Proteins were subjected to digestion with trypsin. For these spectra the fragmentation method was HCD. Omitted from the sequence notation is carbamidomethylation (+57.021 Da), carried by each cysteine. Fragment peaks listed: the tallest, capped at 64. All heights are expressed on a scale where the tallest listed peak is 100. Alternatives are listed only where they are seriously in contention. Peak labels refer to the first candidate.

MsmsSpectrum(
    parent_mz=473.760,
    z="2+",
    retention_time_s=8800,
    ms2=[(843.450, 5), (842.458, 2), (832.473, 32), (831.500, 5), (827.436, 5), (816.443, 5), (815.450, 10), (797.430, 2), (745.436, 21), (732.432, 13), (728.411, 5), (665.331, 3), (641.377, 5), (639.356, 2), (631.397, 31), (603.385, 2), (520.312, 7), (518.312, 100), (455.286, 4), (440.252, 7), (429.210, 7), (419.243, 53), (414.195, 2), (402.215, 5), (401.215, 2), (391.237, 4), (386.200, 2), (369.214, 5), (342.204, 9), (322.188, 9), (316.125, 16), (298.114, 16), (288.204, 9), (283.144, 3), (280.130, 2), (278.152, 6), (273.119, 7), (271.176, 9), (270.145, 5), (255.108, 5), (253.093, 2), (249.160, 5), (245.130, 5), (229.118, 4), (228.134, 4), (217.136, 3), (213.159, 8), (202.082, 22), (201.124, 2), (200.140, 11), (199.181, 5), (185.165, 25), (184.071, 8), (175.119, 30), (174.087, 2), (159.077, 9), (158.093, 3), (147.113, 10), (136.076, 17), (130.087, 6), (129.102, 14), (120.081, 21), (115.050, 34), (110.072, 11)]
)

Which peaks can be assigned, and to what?
y4 518.31 | y3 419.24 | b1 115.05 | y7 832.47 | y5 631.40 | y1 175.12 | int. IV-CO 185.17 | b2 202.08 | y6 745.44 | b3 316.13 | b3-H2O 298.11 | int. NI-CO 200.14 | y7-NH3 815.45 | y2 288.20 | y2-NH3 271.18 | b2-H2O 184.07 | int. IV 213.16 | b4 429.21 | int. ML 245.13 | y6-NH3 728.41 | y3-NH3 402.22 | int. NI 228.13 | int. ML-CO 217.14 | y1-NH3 158.09 | a2 174.09 | a4 401.22

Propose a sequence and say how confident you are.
{"[Carbamyl]-ASNIVMLR": 0.99}

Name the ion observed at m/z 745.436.
Identity of m/z 745.436: y6 - the last 6 residues (NIVMLR), charge 1+.

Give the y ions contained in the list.
y1, y2, y3, y4, y5, y6 and y7.

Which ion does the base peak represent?
m/z 518.312, ion y4, the last 4 residues (VMLR), charge 1+.

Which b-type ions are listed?
b1, b2, b3 and b4.